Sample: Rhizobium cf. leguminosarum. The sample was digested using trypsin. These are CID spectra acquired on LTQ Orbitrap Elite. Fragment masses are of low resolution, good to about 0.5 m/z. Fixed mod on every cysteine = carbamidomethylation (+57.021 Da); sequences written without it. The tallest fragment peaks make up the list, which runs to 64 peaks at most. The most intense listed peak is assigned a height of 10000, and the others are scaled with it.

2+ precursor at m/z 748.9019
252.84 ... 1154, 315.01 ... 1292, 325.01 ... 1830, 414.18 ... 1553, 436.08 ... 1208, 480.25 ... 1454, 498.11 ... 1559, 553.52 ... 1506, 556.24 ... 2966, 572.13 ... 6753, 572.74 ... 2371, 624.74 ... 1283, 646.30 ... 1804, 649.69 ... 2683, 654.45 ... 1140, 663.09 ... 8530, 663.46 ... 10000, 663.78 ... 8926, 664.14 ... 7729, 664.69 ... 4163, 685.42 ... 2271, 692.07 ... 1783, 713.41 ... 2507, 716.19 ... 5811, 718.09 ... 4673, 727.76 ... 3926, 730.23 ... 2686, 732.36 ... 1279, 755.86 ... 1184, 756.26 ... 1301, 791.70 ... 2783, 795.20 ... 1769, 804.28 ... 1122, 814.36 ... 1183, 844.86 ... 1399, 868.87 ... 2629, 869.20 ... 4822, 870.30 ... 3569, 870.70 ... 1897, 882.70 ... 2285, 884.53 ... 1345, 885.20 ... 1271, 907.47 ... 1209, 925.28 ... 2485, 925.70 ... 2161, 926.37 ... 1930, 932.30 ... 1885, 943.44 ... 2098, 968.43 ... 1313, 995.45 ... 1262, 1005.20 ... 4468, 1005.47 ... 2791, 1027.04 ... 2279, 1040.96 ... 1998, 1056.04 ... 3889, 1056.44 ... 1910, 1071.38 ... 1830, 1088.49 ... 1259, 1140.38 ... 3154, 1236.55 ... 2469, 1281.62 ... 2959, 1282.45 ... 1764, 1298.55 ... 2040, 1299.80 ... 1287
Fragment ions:
* 414.18 = a4
* 572.13 = y4
* 649.69 = y11++
* 685.42 = y5
* 756.26 = y6
* 869.20 = y7
* 907.47 = b9-H2O
* 925.28 = b9
* 968.43 = y8
* 1071.38 = b10-NH3
* 1088.49 = b10
* 1298.55 = y11
Proposed sequence: VVDQSVLAIYFDK
Confidence: firm, 99%
Calculated mass: 1495.7922 Da; Mass error: -2.0 ppm; Intensity explained: 17%; Bonds covered: 7 of 12; Precursor neutral mass: 1495.789 Da